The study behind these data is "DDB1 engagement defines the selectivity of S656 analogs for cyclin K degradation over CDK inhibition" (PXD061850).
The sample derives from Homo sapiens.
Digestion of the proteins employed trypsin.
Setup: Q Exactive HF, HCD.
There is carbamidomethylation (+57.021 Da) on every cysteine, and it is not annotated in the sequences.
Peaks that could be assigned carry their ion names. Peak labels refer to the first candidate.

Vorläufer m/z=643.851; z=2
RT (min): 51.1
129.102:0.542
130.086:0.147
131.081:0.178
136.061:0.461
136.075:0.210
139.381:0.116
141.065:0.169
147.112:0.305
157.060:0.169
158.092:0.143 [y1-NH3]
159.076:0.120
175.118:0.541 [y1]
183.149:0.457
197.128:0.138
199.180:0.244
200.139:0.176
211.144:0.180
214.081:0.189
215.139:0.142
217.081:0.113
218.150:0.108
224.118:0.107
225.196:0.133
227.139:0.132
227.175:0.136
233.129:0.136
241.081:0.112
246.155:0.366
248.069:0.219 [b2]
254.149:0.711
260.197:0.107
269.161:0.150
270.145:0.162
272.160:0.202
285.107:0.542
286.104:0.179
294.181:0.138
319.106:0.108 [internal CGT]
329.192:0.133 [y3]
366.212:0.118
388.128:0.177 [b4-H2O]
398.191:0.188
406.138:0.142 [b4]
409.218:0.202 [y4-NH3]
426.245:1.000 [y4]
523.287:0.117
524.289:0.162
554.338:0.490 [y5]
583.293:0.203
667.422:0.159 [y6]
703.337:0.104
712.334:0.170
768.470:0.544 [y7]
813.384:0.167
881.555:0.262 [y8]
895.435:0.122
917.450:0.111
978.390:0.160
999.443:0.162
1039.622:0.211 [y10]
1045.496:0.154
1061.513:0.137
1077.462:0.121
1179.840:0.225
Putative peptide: SCGTLTLKPPGR (confidence 99%)
PTMs: only the fixed ones
Calculated monoisotopic mass: 1285.6813 Da
Share of listed intensity explained: 30%
Bond coverage: 8 of 11
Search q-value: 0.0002
From protein: Importin-4 (IPO4, Q8TEX9)
Location: 781-792
Protein's organism: Homo sapiens
Neutral mass: 1285.687 Da
Residues whose order the peaks leave open: S1-C2, G3-T4, P10-G11
Probably co-isolated: GTILISSEEGETEANNHK (3+), giving 147.11 y1, 159.08 b2, 272.16 b3, 583.29 y5, 712.33 y6, 813.38 y7, 999.44 y9